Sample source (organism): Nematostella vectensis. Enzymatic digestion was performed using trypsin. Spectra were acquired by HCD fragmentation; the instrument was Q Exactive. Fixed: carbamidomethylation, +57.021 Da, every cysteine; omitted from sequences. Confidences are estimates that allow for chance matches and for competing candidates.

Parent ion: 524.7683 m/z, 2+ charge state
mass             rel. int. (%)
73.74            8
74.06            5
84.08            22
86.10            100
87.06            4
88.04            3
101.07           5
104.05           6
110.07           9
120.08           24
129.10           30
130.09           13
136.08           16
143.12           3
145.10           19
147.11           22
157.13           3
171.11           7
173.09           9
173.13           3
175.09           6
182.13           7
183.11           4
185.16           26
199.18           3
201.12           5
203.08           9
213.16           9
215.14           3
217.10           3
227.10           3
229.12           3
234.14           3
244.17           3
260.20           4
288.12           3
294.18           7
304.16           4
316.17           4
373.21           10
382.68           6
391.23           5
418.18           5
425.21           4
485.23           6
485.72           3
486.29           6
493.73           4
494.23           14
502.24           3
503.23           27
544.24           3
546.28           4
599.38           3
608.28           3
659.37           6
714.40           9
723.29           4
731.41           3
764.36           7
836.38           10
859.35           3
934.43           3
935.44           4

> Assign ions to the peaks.
147.11 [y1], 234.14 [y2], 494.23 [y4], 608.28 [y5], 723.29 [y6], 836.38 [y7], 213.16 [b2], 129.10 [y1-H2O], 130.09 [y1-NH3], 185.16 [a2], 84.08 [imm. K-NH3], 86.10 [imm. L/I], 87.06 [imm. N], 88.04 [imm. D], 104.05 [imm. M]

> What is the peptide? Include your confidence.
VLLDNMESK
Probability: 90%

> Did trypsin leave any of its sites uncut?
Zero missed sites.

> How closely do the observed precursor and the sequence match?
Compared with the calculated m/z (524.7708), the error amounts to -4.8 ppm.

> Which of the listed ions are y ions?
y1, y2, y4, y5, y6 and y7.

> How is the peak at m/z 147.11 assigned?
The ion y1 accounts for m/z 147.11: the last residue (K), charge 1+.